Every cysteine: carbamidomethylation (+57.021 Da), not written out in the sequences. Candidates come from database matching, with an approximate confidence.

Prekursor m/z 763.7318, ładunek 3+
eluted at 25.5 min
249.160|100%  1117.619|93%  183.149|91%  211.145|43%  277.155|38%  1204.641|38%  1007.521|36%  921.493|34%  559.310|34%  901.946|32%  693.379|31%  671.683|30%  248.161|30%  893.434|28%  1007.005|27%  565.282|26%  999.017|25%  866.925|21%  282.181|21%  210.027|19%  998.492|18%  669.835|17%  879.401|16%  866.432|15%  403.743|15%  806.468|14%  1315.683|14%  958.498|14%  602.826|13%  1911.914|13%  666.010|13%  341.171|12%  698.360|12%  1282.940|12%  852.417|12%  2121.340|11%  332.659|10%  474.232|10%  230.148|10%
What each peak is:
183.149 → int PI-CO
211.145 → int PI
230.148 → y2-H2O
248.161 → y2
249.160 → a2
277.155 → b2
282.181 → int PIA
559.310 → y10(2+)
565.282 → y5
602.826 → y11(2+)
671.683 → y19(3+)
693.379 → y6
806.468 → y7
866.432 → y16(2+)
866.925 → y16(2+) M+1
893.434 → y17-NH3(2+)
901.946 → y17(2+)
921.493 → y8
958.498 → y18(2+)
998.492 → y19-NH3(2+)
1007.005 → y19(2+)
1117.619 → y10
1204.641 → y11
1315.683 → y12-NH3
Candidate: LYPIANGNNQSPVDIKTSETK
Estimated probability: 99%
Modified residues: none | Molecular formula: C99H161N27O35 | Calculated monoisotopic mass: 2288.1648 Da | Precursor mass error: +3.8 ppm

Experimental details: The sample: organism: Plasmodium falciparum; strain: NF54; extract: streptavidin pull-down of biotinylated proteins; method: nanoLC-MS/MS Orbitrap Exploris 480 DDA positive mode. The digest was prepared with trypsin. The fragments were produced by HCD.